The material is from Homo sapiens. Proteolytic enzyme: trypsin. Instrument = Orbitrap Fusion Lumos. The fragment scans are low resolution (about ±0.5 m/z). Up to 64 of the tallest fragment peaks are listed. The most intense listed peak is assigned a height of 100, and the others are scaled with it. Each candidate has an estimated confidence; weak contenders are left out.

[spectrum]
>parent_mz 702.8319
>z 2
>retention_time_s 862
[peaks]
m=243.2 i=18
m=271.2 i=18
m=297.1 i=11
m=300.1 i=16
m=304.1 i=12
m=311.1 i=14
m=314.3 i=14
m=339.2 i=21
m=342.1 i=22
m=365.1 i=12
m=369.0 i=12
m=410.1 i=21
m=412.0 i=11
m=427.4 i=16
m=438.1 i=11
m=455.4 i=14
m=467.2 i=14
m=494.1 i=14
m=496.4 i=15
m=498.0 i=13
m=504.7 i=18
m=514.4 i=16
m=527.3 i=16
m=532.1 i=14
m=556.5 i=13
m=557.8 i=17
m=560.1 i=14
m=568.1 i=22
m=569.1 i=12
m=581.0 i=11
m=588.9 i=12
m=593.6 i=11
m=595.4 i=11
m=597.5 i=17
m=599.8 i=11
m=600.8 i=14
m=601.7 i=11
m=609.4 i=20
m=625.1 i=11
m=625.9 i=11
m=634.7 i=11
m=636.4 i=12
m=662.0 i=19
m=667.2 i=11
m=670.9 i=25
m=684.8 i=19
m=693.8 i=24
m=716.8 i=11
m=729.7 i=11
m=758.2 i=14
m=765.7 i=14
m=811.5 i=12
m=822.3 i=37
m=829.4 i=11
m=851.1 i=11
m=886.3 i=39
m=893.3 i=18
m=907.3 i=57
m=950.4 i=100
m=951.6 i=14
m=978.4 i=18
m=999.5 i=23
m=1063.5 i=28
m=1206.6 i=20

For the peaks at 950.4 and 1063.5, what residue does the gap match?
Delta = 113.1; match: leucine or isoleucine (L/I) (residue mass 113.1).

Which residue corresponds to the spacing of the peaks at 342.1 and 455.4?
A difference of 113.3 is observed; it matches leucine or isoleucine (L/I), residue mass 113.1.

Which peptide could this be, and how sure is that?
VGNALGAGDM[Oxidation]EQAR, 99%

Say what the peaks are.
mz,ion
243.2,a3
271.2,b3
342.1,b4
427.4,a5
455.4,b5
693.8,prec-H2O^2
822.3,y7
893.3,y8
950.4,y9
1063.5,y10

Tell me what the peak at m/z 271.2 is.
m/z 271.2 = b3; the first 3 residues (VGN), charge 1+.

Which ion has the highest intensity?
Peak at m/z 950.4, assigned y9: the last 9 residues (GAGDMEQAR), charge 1+.

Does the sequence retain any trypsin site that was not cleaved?
No site was missed.

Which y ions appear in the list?
y7, y8, y9 and y10.